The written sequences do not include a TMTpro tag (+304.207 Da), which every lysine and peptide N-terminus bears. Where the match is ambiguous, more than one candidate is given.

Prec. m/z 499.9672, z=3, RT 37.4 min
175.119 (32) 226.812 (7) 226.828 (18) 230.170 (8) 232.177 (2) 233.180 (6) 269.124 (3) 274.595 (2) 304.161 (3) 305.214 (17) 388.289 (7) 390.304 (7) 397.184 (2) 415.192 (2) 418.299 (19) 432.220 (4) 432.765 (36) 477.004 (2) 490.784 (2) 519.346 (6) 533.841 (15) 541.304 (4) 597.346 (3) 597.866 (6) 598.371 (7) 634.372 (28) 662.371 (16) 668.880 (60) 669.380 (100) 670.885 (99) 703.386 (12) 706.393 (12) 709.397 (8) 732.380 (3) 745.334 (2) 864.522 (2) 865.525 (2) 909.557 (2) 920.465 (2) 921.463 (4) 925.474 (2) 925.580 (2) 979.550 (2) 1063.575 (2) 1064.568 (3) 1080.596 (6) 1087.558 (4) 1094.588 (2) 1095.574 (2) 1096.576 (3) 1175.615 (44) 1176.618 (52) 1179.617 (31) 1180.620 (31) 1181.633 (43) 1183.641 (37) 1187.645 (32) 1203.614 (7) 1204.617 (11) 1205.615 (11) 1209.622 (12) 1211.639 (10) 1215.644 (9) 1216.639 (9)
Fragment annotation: {"y1 +R": 175.119, "y2 +E": 304.161, "y3 +Q": 432.220, "y4 +K": 864.522, "y4(2+)": 432.765, "y5 +D": 979.550, "y6 +T": 1080.596, "b1 +I": 418.299, "b2 +T": 519.346, "b3 +D": 634.372, "b4(2+) +K": 533.841, "b5(2+) +Q": 597.866, "y3-NH3": 415.192, "y6-NH3": 1063.575, "a1": 390.304, "whole tag": 305.214, "b5(2+) iso1": 598.371, "y4 iso1": 865.525}
Best candidate: ITDKQER (99%)
Elemental formula: C52[13C]14H114N14[15N]4O20; Calculated mass: 1496.8808 Da; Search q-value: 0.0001; Observed mass: 1496.880 Da

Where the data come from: Protease: trypsin. MS instrument: Orbitrap Fusion Lumos.